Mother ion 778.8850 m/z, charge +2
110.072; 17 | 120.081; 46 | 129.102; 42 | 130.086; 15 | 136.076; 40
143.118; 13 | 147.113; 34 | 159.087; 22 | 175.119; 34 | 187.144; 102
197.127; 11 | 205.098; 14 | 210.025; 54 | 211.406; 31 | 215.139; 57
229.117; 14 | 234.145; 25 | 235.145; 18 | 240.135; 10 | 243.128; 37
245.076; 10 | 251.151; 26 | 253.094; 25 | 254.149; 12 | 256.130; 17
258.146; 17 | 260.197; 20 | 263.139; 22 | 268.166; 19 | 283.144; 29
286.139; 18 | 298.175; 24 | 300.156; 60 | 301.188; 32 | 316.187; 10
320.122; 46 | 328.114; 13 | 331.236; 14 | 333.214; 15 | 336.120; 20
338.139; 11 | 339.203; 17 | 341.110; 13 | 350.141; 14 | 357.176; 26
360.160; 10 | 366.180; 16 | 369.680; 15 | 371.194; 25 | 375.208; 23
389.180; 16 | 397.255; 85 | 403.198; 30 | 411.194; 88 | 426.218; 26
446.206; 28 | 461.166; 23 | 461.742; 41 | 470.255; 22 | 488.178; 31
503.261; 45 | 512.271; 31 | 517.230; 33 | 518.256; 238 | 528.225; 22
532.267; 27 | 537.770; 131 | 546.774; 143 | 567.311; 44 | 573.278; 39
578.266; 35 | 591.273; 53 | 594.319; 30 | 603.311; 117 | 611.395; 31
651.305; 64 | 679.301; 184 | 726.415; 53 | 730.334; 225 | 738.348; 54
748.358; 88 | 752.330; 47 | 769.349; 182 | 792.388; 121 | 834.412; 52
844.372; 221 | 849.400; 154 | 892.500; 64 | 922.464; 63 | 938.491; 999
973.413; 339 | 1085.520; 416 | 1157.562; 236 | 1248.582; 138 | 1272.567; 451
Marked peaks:
- 147.113: y1 +K
- 260.197: y2 +I
- 397.255: y3 +H
- 611.395: y5 +TI
- 726.415: y6 +D
- 938.491: y8 +PD
- 205.098: b2 +FG
- 320.122: b3 +D
- 129.102: y1-H2O
- 130.086: y1-NH3
- 488.178: b5-H2O
- 268.166: int GLP
- 300.156: int EGL
- 328.114: int PDD
- 679.301: int PDDTIH
- 110.072: imm(H)
- 120.081: imm(F)
Candidate peptides:
1) FGDEGLPDDTIHIK	99%
Mods: none; Error: +2.3 ppm; Matched intensity: 25%; Order taken from the database: F1-G2, E4-L6, P7-D8, T10-I11

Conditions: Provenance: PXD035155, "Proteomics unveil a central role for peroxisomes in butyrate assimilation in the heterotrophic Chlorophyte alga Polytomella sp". This one is from Polytomella sp. SAG 198.80. Total cell proteins stacked in 12% SDS-PAGE, in-gel trypsin digestion; nanoLC-MS/MS on Ultimate 3000 RSLCnano with C18 column (80 min gradient) and Q Exactive HF; label-free MS1 quantification. Experimental condition: strain: SAG 198.80; material: cells; medium: HBP medium with butyrate (1 gC/L); time: exponential growth phase. Protein digestion was performed with trypsin. The experiment used Q Exactive HF as its mass spectrometer.